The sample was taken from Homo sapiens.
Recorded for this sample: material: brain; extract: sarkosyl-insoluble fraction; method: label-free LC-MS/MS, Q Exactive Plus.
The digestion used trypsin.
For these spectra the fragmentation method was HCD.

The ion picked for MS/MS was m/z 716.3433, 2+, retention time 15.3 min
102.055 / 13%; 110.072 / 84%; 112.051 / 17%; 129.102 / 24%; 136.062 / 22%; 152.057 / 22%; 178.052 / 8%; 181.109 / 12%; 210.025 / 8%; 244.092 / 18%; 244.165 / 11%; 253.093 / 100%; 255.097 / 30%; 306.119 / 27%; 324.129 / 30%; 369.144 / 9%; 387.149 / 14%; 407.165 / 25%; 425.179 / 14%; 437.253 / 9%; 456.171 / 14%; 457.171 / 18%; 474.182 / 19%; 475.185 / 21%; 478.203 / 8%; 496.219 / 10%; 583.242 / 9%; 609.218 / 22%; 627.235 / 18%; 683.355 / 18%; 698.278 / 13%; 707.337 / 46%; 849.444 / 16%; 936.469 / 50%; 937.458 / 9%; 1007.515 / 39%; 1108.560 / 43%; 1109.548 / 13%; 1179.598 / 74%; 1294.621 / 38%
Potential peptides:
- HDATASSSSAAATVR (prob. 90%)
Modifications: none; Molecular formula: C56H94N20O24; Mass error: -2.0 ppm; Intensity explained: 62%; Backbone bonds with an ion: 6 of 14; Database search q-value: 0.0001; Source protein: Protein bassoon (BSN, Q9UPA5); Protein positions: 2645-2659; Taxon: Homo sapiens
Annotation:
110.072: Imm-H
253.093: b_2
306.119: b_3-H2O
324.129: b_3
407.165: b_4-H2O
425.179: b_4
478.203: b_5-H2O
496.219: b_5
583.242: b_6
707.337: p-H2O++
849.444: y_9
936.469: y_10
1007.515: y_11
1108.560: y_12
1179.598: y_13
1294.621: y_14